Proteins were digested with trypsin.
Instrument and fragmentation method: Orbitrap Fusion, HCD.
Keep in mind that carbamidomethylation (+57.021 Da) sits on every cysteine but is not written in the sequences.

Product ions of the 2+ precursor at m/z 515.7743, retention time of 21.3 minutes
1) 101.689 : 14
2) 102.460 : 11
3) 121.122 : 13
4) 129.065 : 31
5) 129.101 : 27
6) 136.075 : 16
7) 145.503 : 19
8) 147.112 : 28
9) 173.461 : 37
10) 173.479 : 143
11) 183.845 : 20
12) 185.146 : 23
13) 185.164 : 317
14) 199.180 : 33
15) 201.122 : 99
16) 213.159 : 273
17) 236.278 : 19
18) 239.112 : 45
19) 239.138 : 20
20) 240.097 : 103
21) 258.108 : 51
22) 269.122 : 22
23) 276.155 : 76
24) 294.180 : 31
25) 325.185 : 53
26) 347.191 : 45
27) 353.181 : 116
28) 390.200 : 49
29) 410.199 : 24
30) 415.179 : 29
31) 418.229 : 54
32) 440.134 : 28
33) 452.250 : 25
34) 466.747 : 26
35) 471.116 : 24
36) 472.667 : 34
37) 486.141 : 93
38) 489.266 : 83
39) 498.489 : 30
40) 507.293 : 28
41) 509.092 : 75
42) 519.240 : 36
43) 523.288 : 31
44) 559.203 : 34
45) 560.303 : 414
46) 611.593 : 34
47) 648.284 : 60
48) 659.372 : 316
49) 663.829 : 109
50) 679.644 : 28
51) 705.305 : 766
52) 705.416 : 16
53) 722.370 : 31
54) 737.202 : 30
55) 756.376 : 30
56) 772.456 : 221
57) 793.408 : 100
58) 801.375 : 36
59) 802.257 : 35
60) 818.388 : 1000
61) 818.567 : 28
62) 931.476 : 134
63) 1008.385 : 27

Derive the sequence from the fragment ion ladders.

From precursor m/z 515.7743 and charge 2+, the neutral mass comes to 1029.534 Da.

From the C-terminus, the y series, with water plus one proton (19.018) as its origin:
y1 147.112: +128.094 = K
y2 276.155: +129.043 = E
y3 390.200: +114.045 = N
y4 519.240: +129.040 = E
y5 648.284: +129.044 = E
y6 705.305: +57.021 = G
y7 818.388: +113.083 = L/I
y8 931.476: +113.088 = L/I
The whole peptide (MH+) lies 99.07 above the last y ion, matching V

Calculated mass 1029.534 Da; matched peptide VLIGEENEK. Note that the steps do not separate L from I.

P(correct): 99%
Matched peaks: y1-H2O at 129.101, y1 at 147.112, a2 at 185.164, b2 at 213.159, y2 at 276.155, y3 at 390.200, y4 at 519.240, y5 at 648.284, y6 at 705.305, y7 at 818.388, y8 at 931.476
Probable co-eluting peptide: EQLVAAAAEK/2 at m/z 515.28, with b2 at 258.108, y3 at 347.191, y4 at 418.229, y5 at 489.266, y6 at 560.303, y7 at 659.372, y8 at 772.456